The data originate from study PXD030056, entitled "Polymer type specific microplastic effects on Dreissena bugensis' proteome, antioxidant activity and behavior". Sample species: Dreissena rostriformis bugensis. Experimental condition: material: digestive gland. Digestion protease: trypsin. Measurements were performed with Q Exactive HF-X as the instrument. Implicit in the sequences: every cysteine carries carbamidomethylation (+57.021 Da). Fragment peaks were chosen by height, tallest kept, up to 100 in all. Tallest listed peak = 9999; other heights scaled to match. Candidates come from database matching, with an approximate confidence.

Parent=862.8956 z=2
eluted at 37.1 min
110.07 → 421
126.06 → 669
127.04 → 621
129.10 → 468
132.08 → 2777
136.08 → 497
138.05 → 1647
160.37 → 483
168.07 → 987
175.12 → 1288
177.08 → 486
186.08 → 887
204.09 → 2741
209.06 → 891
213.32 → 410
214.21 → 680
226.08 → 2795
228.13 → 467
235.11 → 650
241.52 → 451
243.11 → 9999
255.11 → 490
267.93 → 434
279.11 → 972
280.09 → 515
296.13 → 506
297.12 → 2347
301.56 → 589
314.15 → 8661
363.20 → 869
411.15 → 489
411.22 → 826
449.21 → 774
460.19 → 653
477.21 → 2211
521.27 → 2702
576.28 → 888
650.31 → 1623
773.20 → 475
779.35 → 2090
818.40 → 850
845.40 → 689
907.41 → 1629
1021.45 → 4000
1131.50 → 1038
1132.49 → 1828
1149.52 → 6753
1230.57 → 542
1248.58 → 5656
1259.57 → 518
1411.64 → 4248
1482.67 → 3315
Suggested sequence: NQAYVQNQEEGTSTR 99%
Mods: none | Calculated monoisotopic mass: 1723.7762 Da | Precursor error: +0.3 ppm | Matched intensity: 76% | From protein: Xanthine dehydrogenase (DPMN_101836, A0A9D4LLS0) | Measured neutral mass: 1723.777 Da | Order not shown by the fragments: N1-Q2, G11-T12, S13-T14
Peak annotations:
b2 243.11
b3 314.15
y10 1149.52
y11 1248.58
y12 1411.64
y9 1021.45
y13 1482.67
b2-NH3 226.08
y5 521.27
b3-NH3 297.12
b4 477.21
y7 779.35
y10-NH3 1132.49
y8 907.41
y6 650.31
y1 175.12
y10-H2O 1131.50
b5 576.28
y3 363.20
a4 449.21
b4-NH3 460.19
internal-AY 235.11
y11-H2O 1230.57
b3-H2O 296.13
imm Y 136.08
internal-VQ 228.13